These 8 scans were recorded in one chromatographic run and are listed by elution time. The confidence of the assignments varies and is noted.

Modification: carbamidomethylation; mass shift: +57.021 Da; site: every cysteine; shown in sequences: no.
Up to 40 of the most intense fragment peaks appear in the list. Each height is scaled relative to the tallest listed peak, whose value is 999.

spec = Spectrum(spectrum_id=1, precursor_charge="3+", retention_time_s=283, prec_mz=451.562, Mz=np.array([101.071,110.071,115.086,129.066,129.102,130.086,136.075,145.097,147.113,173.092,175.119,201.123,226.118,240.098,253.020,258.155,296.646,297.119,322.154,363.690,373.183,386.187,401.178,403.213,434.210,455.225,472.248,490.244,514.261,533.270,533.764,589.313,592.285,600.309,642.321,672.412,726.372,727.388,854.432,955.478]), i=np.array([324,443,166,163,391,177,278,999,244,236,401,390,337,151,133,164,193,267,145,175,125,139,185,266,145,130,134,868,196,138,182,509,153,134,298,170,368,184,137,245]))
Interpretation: TAPQTQHVSPMR
Estimated confidence: very strong
PTMs: none
Intensity explained: 58%
Protein match: Elongation factor 1-delta (EEF1D, P29692)
Location: 125-136
Measured neutral mass: 1351.664 Da
Cleavage: one end was not made by the enzyme
Peak annotations:
imm(Q)	101.071
imm(H)	110.071
a2	145.097
b2	173.092
y1	175.119
internal PQ	226.118
y6 2+	363.690
y3-NH3	386.187
y3	403.213
internal PQTQ	455.225
y4	490.244
y9-H2O 2+	533.270
y9-NH3 2+	533.764
y5	589.313
internal PQTQH	592.285
y6	726.372
y7	854.432
y8	955.478

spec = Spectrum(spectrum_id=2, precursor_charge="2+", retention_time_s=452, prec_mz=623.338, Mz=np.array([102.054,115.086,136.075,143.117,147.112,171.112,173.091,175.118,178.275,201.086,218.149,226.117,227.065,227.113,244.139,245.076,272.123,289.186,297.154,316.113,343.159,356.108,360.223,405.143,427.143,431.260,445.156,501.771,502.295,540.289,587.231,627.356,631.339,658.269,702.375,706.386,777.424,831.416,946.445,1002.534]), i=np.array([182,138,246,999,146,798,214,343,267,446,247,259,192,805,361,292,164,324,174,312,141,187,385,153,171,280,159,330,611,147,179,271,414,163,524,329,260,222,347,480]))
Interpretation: SRPQAPITGYR
Estimated confidence: moderate
Measured neutral mass: 1244.661 Da
Peak annotations:
imm(Y)	136.075
y1	175.118
b2-NH3	227.113
b2	244.139
internal PQA	297.154
y9 2+	501.771
b5	540.289
y6	706.386
y7	777.424
y9	1002.534

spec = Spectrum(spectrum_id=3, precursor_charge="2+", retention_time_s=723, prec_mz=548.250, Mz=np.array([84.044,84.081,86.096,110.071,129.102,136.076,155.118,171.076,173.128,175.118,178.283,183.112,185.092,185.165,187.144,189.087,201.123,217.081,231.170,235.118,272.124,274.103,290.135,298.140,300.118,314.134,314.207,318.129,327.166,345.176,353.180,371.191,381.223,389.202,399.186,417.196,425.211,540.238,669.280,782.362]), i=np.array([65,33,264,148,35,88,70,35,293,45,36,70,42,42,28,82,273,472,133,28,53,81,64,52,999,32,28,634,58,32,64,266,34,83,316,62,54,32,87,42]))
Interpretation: DPTIEDSYR
Estimated confidence: moderate
Measured neutral mass: 1094.485 Da
Peak annotations:
imm(E-H2O)	84.044
imm(L/I)	86.096
imm(Y)	136.076
y1	175.118
a2	185.092
b3	314.134
y3	425.211
y4	540.238
y5	669.280
y6	782.362

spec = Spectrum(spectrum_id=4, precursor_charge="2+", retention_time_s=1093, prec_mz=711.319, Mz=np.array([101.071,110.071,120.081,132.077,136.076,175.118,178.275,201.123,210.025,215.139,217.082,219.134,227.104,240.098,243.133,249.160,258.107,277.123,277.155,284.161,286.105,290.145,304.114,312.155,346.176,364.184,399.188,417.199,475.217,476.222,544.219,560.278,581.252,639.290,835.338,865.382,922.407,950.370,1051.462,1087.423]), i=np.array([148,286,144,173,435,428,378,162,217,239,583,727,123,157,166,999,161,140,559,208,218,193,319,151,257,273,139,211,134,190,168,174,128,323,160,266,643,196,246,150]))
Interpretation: IEQEGPEYWDR
Estimated confidence: very strong
PTMs: none
Intensity explained: 29%
Protein match: HLA class I histocompatibility antigen, B alpha chain (HLA-B, P01889)
Location: 76-86
Measured neutral mass: 1420.623 Da
Cleavage: one end was not made by the enzyme
Peak annotations:
imm(Q)	101.071
imm(Y)	136.076
y1	175.118
a2	215.139
b2	243.133
y2	290.145
y3	476.222
y9-H2O 2+	581.252
y4	639.290
y6	865.382
y7	922.407

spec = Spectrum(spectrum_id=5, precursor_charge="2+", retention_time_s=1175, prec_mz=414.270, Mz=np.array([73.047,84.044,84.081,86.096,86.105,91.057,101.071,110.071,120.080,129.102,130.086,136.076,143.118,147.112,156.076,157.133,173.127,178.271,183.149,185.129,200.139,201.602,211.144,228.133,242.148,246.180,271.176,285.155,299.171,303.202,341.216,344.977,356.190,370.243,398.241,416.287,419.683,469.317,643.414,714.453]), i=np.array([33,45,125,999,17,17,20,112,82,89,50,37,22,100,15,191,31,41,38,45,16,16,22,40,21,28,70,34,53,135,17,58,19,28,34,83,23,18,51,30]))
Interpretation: LAGGIIGVK
Estimated confidence: very strong
PTMs: none
Intensity explained: 73%
Protein match: Heterogeneous nuclear ribonucleoprotein K (HNRNPK, P61978)
Location: 155-163
Measured neutral mass: 826.525 Da
Cleavage: one end was not made by the enzyme
Peak annotations:
imm(K-NH3)	84.081
imm(L/I)	86.096
y1-H2O	129.102
y1-NH3	130.086
y1	147.112
a2	157.133
b2	185.129
internal GGI	228.133
b3	242.148
y2	246.180
a4	271.176
b4	299.171
y3	303.202
internal GGII	341.216
y4	416.287
y7	643.414
y8	714.453

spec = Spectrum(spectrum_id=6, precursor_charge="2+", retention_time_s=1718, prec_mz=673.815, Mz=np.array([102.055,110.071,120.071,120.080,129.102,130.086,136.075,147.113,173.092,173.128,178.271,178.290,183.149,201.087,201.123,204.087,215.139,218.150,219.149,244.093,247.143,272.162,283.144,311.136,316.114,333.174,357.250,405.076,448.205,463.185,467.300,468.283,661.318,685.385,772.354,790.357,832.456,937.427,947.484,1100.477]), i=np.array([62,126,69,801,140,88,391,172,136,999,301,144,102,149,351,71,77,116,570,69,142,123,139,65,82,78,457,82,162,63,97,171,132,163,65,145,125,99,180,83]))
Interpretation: FVYFENVDDAK
Estimated confidence: very strong
PTMs: none
Intensity explained: 51%
Protein match: Transformer-2 protein homolog beta (TRA2B, P62995)
Location: 163-173
Measured neutral mass: 1345.615 Da
Cleavage: one end was not made by the enzyme
Peak annotations:
imm(E)	102.055
imm(F)	120.080
y1-H2O	129.102
y1-NH3	130.086
imm(Y)	136.075
y1	147.113
y2-NH3	201.123
y2	218.150
a2	219.149
internal EN	244.093
b2	247.143
internal YF-CO	283.144
internal YF	311.136
y3	333.174
y4	448.205
y6	661.318
y7-H2O	772.354
y7	790.357
y8	937.427
y9	1100.477

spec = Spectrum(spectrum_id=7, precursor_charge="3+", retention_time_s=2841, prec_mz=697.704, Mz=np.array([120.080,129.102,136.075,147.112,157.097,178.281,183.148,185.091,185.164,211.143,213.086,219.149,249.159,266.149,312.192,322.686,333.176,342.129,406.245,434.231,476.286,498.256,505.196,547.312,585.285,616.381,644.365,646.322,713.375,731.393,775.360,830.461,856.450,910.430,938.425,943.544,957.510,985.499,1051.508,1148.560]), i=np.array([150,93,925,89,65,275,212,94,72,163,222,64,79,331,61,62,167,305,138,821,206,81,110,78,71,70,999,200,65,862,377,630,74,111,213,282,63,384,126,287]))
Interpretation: PLPPAPAPDEYLVSPITGEK
Estimated confidence: very strong
PTMs: none
Intensity explained: 60%
Protein match: Splicing factor 3A subunit 1 (SF3A1, Q15459)
Location: 400-419
Measured neutral mass: 2090.090 Da
Peak annotations:
y1-H2O	129.102
imm(Y)	136.075
y1	147.112
internal SP-CO	157.097
a2	183.148
internal SP	185.091
b2	211.143
internal PD	213.086
internal PPA	266.149
internal PIT	312.192
y6 2+	322.686
y3	333.176
internal PDE	342.129
b5	476.286
internal PITGE	498.256
internal PDEY	505.196
y5	547.312
y7-H2O	713.375
y7	731.393
y8	830.461
b9	856.450
y9	943.544
b10	985.499
b11	1148.560

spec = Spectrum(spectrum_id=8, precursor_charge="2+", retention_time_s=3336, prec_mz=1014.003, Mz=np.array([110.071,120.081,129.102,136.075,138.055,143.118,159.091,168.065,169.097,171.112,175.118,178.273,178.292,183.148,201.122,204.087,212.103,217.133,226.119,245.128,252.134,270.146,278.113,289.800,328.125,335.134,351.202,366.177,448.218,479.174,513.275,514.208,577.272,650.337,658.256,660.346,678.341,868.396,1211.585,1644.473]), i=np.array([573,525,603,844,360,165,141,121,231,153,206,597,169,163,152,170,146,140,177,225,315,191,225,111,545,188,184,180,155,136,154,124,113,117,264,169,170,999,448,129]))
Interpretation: IGYNPATVPFVPISGWHGD
Estimated confidence: strong
PTMs: none
Intensity explained: 63%
Protein match: Elongation factor 1-alpha 2 (EEF1A2, Q05639)
Location: 181-199
Measured neutral mass: 2025.991 Da
Cleavage: one end was not made by the enzyme
Peak annotations:
imm(H)	110.071
imm(F)	120.081
imm(Y)	136.075
a2	143.118
imm(W)	159.091
internal PA	169.097
b2	171.112
internal TV	201.122
internal NP	212.103
internal PF-CO	217.133
internal PF	245.128
internal PAT-H2O	252.134
internal PAT	270.146
internal YN	278.113
y3	328.125
internal GYN	335.134
b4	448.218
y4	514.208
y6	658.256
y8	868.396
y11	1211.585

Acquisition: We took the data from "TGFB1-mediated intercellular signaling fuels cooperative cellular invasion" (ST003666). The sample originates from Homo sapiens. Proteolysis was carried out with trypsin. Precursors were fragmented using HCD; instrument: Thermo Orbitrap Fusion Lumos Tribrid.